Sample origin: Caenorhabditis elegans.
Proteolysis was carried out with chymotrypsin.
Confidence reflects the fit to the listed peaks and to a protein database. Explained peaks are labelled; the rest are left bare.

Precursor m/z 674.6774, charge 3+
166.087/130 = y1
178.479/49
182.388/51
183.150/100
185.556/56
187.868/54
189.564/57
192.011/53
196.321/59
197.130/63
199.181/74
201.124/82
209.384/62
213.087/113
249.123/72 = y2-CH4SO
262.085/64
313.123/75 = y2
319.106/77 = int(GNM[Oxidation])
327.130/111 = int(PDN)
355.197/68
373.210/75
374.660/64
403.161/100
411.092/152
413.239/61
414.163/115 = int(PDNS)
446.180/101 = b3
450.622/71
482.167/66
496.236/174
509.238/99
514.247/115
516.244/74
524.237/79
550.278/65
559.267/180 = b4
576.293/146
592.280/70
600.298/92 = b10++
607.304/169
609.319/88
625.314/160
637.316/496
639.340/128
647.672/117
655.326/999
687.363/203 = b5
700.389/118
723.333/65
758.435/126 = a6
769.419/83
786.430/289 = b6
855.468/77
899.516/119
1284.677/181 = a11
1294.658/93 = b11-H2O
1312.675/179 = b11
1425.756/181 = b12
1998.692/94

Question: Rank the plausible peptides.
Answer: RC[Carbamidomethyl]EIKVPDNSIIIGNM[Oxidation]F
Confidence: confident

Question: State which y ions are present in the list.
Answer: y1 and y2.

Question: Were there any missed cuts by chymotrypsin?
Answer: None present.